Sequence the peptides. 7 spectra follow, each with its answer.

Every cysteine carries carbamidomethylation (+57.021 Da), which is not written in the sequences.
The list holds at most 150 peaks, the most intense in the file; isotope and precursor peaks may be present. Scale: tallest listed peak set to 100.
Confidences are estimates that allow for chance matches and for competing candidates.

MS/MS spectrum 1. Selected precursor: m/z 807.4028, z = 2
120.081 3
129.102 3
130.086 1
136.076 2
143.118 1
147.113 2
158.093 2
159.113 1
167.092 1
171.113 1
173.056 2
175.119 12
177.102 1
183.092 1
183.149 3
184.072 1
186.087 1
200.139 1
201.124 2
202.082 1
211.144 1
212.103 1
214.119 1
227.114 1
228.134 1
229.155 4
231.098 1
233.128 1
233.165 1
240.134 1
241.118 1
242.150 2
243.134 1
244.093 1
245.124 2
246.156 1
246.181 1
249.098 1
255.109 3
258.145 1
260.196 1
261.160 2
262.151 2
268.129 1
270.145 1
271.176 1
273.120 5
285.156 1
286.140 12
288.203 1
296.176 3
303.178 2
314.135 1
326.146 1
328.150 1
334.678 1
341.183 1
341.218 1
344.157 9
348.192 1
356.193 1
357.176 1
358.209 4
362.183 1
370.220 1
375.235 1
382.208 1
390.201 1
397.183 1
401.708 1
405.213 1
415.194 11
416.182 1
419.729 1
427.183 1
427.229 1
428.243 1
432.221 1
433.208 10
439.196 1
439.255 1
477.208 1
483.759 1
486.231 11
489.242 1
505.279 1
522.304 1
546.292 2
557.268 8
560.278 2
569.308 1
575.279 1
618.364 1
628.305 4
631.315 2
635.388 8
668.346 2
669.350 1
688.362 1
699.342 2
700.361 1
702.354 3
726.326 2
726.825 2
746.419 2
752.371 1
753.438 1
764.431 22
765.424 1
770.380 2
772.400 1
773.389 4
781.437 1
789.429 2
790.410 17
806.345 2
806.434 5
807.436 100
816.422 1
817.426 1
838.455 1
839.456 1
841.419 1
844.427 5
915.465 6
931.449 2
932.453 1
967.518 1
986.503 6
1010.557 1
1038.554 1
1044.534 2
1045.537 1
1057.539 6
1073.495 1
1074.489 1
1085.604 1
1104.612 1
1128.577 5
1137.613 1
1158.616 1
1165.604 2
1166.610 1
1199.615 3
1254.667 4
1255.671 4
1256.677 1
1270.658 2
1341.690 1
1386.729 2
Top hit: (carb)-GTAAAAAAAAAAAAAGEGAR
Probability correct: 99%
PTMs: carbamylation on the N-terminus
Elemental formula: C64H108N24O25
Precursor error: -0.4 ppm
Observed mass: 1612.791 Da
Identified fragments: y1 175.119, b5 415.194, b6 486.231, b4 344.157, b7 557.268, y11 915.465, y13 1057.539, y12 986.503, b3 273.120, y10 844.427, y14 1128.577, b8 628.305, y9 773.389, b3-18 255.109, y15 1199.615, y8 702.354, y3 303.178, a3 245.124, y16 1270.658, b9 699.342, y7 631.315, y1-17 158.093, y6 560.278, b10 770.380, internal AAA 214.119, internal AAAA 285.156, y5 489.242, b11 841.419, b2 202.082, y17 1341.690, b2-18 184.072, b5-18 397.183, y4 432.221, b4-18 326.146, y2 246.156, internal GEG 244.093, b10-18 752.371

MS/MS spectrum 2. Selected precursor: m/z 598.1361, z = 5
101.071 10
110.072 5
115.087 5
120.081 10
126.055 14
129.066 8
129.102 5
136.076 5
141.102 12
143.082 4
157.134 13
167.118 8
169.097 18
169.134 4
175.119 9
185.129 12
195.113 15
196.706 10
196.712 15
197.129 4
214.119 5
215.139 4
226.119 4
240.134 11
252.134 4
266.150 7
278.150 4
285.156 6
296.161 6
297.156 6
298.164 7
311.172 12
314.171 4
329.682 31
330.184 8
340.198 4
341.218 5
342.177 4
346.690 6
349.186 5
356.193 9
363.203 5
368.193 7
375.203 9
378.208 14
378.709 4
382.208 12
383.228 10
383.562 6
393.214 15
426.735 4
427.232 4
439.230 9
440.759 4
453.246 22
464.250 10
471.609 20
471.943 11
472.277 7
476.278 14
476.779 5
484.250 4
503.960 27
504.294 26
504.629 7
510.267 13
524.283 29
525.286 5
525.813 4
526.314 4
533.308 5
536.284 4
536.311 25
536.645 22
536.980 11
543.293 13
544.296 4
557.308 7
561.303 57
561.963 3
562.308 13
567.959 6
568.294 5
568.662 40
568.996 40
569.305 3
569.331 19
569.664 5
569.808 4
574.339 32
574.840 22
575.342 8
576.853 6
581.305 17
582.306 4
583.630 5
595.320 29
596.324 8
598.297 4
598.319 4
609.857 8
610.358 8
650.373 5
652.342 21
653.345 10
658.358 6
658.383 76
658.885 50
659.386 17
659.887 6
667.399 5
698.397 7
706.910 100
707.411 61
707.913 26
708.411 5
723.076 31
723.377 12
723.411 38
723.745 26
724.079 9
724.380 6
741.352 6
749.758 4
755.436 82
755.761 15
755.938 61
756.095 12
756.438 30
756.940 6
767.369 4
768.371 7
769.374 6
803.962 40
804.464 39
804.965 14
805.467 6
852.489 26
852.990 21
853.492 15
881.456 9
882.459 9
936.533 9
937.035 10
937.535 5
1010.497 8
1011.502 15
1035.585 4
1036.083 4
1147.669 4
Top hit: GAPAAAAAAAPPPTPAPPPPPAPVAAAAPARAPR
Probability correct: 99%
PTMs: none
Elemental formula: C136H216N40O36
Precursor error: +4.7 ppm
Observed mass: 2985.644 Da
Identified fragments: y15^2+ 706.910, y16^2+ 755.436, y14^2+ 658.383, y15^2+ isotope 707.411, y16^2+ isotope 755.938, internal PPPTPA 561.303, y14^2+ isotope 658.885, y18^3+ 568.662, y18^3+ isotope 568.996, y17^2+ 803.962, y17^2+ isotope 804.464, y23^3+ isotope 723.411, y12^2+ 574.339, y23^3+ 723.076, y16^2+ 2nd isotope 756.438, y16^3+ 503.960, y16^3+ isotope 504.294, y23^3+ 2nd isotope 723.745, y15^2+ 2nd isotope 707.913, y18^2+ 852.489, y17^3+ 536.311, internal PAAAAA 453.246, y17^3+ isotope 536.645, y12^2+ isotope 574.840, b9 652.342, y18^2+ isotope 852.990, y15^3+ 471.609, y18^3+ 2nd isotope 569.331, internal AP 169.097, y14^2+ 2nd isotope 659.386, b8 581.305, internal PPPT 393.214, y18^2+ 2nd isotope 853.492, internal PP 195.113, y10^2+ 476.278, y17^2+ 2nd isotope 804.965, internal PPPTPA isotope 562.308, b7 510.267, internal AP-28 141.102, internal APAA 311.172, b10 723.377, internal PAAAA 382.208, y15^3+ isotope 471.943, internal APA 240.134, y17^3+ 2nd isotope 536.980, a2 101.071, b9 isotope 653.345, y12^3+ 383.228, internal PPTPA 464.250, y20^2+ isotope 937.035, y20^2+ 936.533, y1 175.119, b6 439.230, y23^3+ 3rd isotope 724.079, y13^2+ 609.857, b2 129.066, internal PP-28 167.118, y12^2+ 2nd isotope 575.342, y13^2+ isotope 610.358, y15^3+ 2nd isotope 472.277, internal PAPPPP 557.308, y15-17^2+ 698.397, y16^3+ 2nd isotope 504.629, internal APP 266.150, b5 368.193, internal AAAA 285.156, internal PPT 296.161, y16^2+ 3rd isotope 756.940, y14^2+ 3rd isotope 659.887, y17^2+ 3rd isotope 805.467, b4 297.156, y12^3+ isotope 383.562, y10^2+ isotope 476.779, y20^2+ 2nd isotope 937.535, internal AA-28 115.087, y18^3+ 3rd isotope 569.664, internal PPAPVA 533.308, y6 667.399, y6-17 650.373, internal APPP 363.203, internal AAA 214.119, y15^2+ 3rd isotope 708.411, internal PV 197.129, y9^2+ 440.759, y11^2+ 525.813, b3 226.119, internal PV-28 169.134, y12 1147.669, y22^2+ isotope 1036.083, y11^2+ isotope 526.314, y22^2+ 1035.585, a5 340.198, internal PPT-18 278.150, b8 isotope 582.306, internal AA 143.082

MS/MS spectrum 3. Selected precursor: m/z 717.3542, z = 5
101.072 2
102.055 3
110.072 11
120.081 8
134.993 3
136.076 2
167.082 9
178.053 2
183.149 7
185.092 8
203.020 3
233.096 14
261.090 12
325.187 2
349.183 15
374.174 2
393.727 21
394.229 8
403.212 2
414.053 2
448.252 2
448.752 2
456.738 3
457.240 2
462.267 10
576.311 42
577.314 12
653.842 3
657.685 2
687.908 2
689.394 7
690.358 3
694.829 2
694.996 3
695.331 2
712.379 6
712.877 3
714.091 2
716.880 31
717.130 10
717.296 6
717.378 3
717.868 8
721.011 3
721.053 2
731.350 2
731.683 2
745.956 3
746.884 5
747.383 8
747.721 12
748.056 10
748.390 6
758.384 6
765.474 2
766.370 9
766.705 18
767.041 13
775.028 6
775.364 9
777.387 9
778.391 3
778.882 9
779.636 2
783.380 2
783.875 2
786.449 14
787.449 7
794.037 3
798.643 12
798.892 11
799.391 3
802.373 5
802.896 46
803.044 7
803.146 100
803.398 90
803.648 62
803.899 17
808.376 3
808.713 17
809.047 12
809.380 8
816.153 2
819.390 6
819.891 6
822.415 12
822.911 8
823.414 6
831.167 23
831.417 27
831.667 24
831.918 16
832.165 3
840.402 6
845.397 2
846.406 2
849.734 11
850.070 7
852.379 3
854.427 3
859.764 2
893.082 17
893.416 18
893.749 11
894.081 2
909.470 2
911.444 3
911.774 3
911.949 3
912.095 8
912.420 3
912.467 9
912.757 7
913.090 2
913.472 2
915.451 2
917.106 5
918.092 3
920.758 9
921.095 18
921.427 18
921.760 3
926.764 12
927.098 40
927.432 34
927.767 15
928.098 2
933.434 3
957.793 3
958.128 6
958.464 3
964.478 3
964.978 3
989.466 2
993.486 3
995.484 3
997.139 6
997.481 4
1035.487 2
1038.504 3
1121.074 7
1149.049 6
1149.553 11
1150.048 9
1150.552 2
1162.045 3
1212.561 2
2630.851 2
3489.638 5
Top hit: EMLPGALHGELHPSEGPWGAPREDMTPLNLSSR via the M+1 peak
Probability correct: 90%
PTMs: none
Elemental formula: C155H241N45O49S2
Observed mass: 3581.735 Da (M+1 peak)
Identified fragments: y5 576.311, b8-18 831.417, y7^2+ 393.727, y21^3+ isotope 766.705, y3 349.183, a2 233.096, y7 786.449, y21^3+ 2nd isotope 767.041, y15^2+ 822.415, b2 261.090, y5 isotope 577.314, immonium H 110.072, y21^2+ isotope 1149.553, y4 462.267, y21^3+ 766.370, y21^2+ 2nd isotope 1150.048, y15^2+ isotope 822.911, y7^2+ isotope 394.229, y6 689.394, y7 isotope 787.449, b16-18^2+ 819.390, b16-18^2+ isotope 819.891, y21^2+ 1149.049, y15^2+ 2nd isotope 823.414, y13^2+ 758.384, a1 102.055, y16^2+ 915.451, y21^2+ 3rd isotope 1150.552, b3 374.174, b10 1035.487, internal PLN 325.187, b19-18^2+ 989.466

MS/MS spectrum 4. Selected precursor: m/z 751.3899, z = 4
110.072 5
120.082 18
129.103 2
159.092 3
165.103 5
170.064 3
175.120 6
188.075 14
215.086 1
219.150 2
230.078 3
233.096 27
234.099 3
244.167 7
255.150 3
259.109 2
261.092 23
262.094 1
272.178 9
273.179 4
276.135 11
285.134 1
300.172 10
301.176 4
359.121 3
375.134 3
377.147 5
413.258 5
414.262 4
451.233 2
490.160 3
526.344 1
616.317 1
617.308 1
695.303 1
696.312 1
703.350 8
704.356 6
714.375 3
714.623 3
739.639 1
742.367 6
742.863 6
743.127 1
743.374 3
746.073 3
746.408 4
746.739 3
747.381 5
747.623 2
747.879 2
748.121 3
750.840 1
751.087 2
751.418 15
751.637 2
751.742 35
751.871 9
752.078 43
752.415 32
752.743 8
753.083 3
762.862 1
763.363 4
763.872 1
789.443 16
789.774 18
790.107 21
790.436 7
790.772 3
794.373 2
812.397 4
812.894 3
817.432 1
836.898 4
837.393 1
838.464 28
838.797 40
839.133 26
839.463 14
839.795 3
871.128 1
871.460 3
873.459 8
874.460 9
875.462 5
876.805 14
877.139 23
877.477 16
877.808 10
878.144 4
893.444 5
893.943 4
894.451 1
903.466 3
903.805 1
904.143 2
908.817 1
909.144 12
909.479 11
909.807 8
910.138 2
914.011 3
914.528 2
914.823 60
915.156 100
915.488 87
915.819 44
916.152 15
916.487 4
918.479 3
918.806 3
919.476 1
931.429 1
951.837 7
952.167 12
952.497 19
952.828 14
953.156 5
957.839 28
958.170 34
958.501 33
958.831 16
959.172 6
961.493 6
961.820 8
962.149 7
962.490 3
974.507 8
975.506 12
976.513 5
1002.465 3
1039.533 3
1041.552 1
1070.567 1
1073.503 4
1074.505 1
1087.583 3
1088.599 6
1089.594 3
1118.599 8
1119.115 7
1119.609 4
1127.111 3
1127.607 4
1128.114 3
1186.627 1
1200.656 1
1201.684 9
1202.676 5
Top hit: MENDFLPSLELSRREFVFENVKFR
Probability correct: 90%
PTMs: none
Elemental formula: C136H208N36O39S
Precursor error: +6.1 ppm
Observed mass: 3001.530 Da
Identified fragments: y22^3+ isotope 915.156, y22^3+ 2nd isotope 915.488, y22^3+ 914.823, y22^3+ 3rd isotope 915.819, y20^3+ isotope 838.797, y23^3+ isotope 958.170, y23^3+ 2nd isotope 958.501, y23^3+ 957.839, y20^3+ 838.464, a2 233.096, y20^3+ 2nd isotope 839.133, y21^3+ isotope 877.139, b2 261.092, y19^3+ 2nd isotope 790.107, y19^3+ isotope 789.774, immonium F 120.082, y21^3+ 2nd isotope 877.477, y23^3+ 3rd isotope 958.831, y19^3+ 789.443, y21^3+ 876.805, y20^3+ 3rd isotope 839.463, y21^3+ 3rd isotope 877.808, y18-17^2+ 1118.599, y19^3+ 3rd isotope 790.436, y1 175.120, internal NDF 377.147, y18^2+ isotope 1127.607, b4 490.160, b3 375.134, y18^2+ 1127.111, internal ND 230.078, y18^2+ 2nd isotope 1128.114, a2 isotope 234.099, internal END 359.121, y14^2+ 914.011, b2 isotope 262.094

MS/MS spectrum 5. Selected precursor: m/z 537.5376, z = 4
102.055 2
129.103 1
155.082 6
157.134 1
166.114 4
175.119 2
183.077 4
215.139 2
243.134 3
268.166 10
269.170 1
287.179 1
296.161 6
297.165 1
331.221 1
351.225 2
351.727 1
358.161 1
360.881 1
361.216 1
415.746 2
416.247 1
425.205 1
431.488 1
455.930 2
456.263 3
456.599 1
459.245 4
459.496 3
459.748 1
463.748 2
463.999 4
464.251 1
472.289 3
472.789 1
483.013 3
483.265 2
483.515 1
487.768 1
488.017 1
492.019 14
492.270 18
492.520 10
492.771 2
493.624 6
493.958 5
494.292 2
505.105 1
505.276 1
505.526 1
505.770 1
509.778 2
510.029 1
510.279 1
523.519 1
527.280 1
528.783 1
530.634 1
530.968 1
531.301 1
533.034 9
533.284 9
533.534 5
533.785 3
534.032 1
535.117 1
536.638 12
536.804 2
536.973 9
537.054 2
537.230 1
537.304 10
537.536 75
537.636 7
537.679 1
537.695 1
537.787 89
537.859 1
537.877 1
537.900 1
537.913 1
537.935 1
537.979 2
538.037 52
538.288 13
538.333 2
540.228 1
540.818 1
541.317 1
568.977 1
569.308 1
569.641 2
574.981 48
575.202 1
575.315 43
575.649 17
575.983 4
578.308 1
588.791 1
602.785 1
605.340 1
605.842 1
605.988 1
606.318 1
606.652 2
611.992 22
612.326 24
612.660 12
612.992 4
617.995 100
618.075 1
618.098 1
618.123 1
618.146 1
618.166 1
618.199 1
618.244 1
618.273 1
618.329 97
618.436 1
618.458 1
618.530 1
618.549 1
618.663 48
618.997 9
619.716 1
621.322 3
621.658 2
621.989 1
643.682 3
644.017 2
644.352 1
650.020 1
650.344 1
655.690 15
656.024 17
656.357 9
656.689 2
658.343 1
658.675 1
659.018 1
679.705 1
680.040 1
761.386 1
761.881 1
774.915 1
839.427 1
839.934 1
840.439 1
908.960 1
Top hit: (pyro)-QAIEDELREHIEKLERR
Probability correct: 99%
PTMs: cyclisation to pyroglutamate on the N-terminus
Elemental formula: C91H151N29O31
Precursor error: +3.8 ppm
Observed mass: 2146.121 Da
Identified fragments: y14^3+ 617.995, prec^4+ 537.536, y13^3+ 574.981, y13^3+ isotope 575.315, y15^4+ isotope 492.270, y15^3+ isotope 656.024, y13^3+ 2nd isotope 575.649, y15^3+ 655.690, y15^4+ 492.019, a3 268.166, y15^4+ 2nd isotope 492.520, y15^3+ 2nd isotope 656.357, prec-17^4+ 533.284, prec-18^4+ 533.034, b3 296.161, a2 155.082, y11^3+ 493.624, y11^3+ isotope 493.958, prec-17^4+ isotope 533.534, y2^2+ 166.114, y14^4+ isotope 463.999, b2 183.077, y13^3+ 3rd isotope 575.983, internal IE 243.134, prec-17^4+ 2nd isotope 533.785, y10^3+ isotope 456.263, y7^2+ 472.289, y5^2+ 351.225, y1 175.119, y10^3+ 455.930, y14^4+ 463.748, y11^3+ 2nd isotope 494.292, y6^2+ 415.746, y15^4+ 3rd isotope 492.771, immonium E 102.055, y16^4+ 509.778, y15^3+ 3rd isotope 656.689, internal IE-28 215.139, y7^2+ isotope 472.789, y16^4+ isotope 510.029, b16^3+ 658.343, y16^4+ 2nd isotope 510.279, b4 425.205, y2 331.221, b16^3+ isotope 658.675, y8^2+ 540.818, a3 isotope 269.170, b10^2+ 602.785, y8^3+ 360.881, y14^4+ 2nd isotope 464.251, y8^2+ isotope 541.317, internal IED 358.161, y10^3+ 2nd isotope 456.599, y5^2+ isotope 351.727, prec-17^4+ 3rd isotope 534.032, y6^2+ isotope 416.247, y9^2+ 605.340, b5 540.228, b3 isotope 297.165, y9^2+ isotope 605.842, b15^2+ 908.960, y8^3+ isotope 361.216, y4^2+ 287.179

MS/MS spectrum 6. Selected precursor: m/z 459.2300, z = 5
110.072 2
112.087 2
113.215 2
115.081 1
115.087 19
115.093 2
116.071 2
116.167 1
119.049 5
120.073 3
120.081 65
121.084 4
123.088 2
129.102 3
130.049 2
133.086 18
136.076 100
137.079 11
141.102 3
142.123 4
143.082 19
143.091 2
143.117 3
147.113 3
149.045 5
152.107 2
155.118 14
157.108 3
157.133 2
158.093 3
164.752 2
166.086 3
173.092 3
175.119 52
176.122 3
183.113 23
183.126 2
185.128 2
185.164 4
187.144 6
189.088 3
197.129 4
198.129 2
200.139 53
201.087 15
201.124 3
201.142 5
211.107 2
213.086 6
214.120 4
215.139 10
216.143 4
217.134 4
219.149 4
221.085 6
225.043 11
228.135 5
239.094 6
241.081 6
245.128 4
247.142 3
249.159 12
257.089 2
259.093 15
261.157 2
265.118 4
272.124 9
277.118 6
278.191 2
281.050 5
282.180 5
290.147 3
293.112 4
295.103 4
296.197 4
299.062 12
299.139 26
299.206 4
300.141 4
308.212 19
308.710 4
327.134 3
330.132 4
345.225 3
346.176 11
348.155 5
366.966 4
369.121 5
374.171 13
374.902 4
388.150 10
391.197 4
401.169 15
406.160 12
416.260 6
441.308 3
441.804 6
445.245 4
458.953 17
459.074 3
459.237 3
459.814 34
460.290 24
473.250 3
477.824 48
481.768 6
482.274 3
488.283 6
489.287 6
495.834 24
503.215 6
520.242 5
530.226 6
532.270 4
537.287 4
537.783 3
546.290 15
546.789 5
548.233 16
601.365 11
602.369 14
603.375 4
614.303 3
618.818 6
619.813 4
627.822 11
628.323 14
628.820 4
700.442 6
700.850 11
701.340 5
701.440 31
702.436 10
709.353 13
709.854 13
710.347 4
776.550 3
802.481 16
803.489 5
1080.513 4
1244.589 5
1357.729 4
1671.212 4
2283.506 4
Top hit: AAEEFVNIYYETMDKRRR via the M+1 peak
Probability correct: 85%
PTMs: none
Elemental formula: C100H155N29O31S
Observed mass: 2291.114 Da (M+1 peak)
Identified fragments: immonium Y 136.076, immonium F 120.081, y1 175.119, y4^2+ 308.212, a2 115.087, b2 143.082, b5 548.233, y8^2+ 546.290, b4 401.169, y9^2+ isotope 628.323, y10^2+ isotope 709.854, y10^2+ 709.353, internal EEF 406.160, y9^2+ 627.822, immonium Y isotope 137.079, internal EEF-18 388.150, b3 272.124, y7^2+ 481.768, b5-18 530.226, y9-18^2+ 618.818, y8^2+ isotope 546.789, a5 520.242, internal AEE 330.132, y8-18^2+ 537.287, y9^2+ 2nd isotope 628.820, y4^2+ isotope 308.710, immonium F isotope 121.084, internal NIY 391.197, y1-18 157.108, y7^2+ isotope 482.274, y1 isotope 176.122, internal KRR 441.308, y1-17 158.093, immonium R-17 112.087

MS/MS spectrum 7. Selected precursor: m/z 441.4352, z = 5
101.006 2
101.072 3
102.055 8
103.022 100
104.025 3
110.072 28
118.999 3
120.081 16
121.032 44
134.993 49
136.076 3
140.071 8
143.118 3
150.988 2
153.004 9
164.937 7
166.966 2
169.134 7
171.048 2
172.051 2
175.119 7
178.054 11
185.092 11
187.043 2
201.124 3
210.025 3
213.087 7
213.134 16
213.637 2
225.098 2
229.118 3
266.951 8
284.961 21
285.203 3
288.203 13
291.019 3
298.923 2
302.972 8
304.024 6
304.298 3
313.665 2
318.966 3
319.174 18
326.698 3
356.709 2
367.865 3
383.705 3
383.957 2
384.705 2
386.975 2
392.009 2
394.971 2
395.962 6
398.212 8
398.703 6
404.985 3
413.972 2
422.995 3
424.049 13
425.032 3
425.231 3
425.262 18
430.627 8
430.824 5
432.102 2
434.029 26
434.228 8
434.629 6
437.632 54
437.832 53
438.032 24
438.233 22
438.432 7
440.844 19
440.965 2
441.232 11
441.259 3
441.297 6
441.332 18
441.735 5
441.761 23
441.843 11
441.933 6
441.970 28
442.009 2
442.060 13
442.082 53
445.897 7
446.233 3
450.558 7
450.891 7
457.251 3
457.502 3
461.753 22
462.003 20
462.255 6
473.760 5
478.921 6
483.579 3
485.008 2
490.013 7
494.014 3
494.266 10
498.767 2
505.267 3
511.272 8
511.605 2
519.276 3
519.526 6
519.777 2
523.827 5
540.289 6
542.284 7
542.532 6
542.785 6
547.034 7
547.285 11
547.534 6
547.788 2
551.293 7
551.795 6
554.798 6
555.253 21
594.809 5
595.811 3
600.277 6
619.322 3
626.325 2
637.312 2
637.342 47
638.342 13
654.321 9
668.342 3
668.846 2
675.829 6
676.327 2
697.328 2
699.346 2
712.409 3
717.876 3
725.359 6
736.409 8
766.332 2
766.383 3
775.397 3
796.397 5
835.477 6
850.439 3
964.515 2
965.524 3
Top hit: QTEGRVPVFSHEVVPDHLR via the M+1 peak
Probability correct: 85%
PTMs: none
Elemental formula: C97H152N30O29
Observed mass: 2202.140 Da (M+1 peak)
Identified fragments: prec-18^5+ 437.632, prec-17^5+ 437.832, y5 637.342, immonium H 110.072, prec-17^5+ isotope 438.032, prec-17^5+ 2nd isotope 438.233, b5-17 555.253, y3 425.262, y5^2+ 319.174, y3^2+ 213.134, immonium F 120.081, y5 isotope 638.342, y2 288.203, prec^5+ 441.232, b6-17 654.321, y13^3+ 511.272, immonium E 102.055, y6 736.409, prec-17^5+ 3rd isotope 438.432, b10-18^2+ 542.284, b2-17 213.087, y1 175.119, b10^2+ 551.293, y11^3+ 445.897, y4 540.289, b12-17^2+ 675.829, b10-18^2+ isotope 542.785, y7 835.477, y12^3+ 478.921, b13-17^2+ 725.359, b10^2+ isotope 551.795, y8-18^2+ 473.760, y10^2+ 594.809, y11^2+ 668.342, b8-18^2+ 425.231, y11^3+ isotope 446.233, b8-17 850.439, y12^2+ 717.876, y8 isotope 965.524, y9^3+ 367.865, a1 101.072, y11^2+ isotope 668.846, b9-18^2+ 498.767, b12-17^2+ isotope 676.327, internal PVFSHE 697.328, y8 964.515, y13^3+ isotope 511.605, y3^2+ isotope 213.637

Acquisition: Species: Homo sapiens. Protein digestion was performed with trypsin. Fragmentation technique: HCD.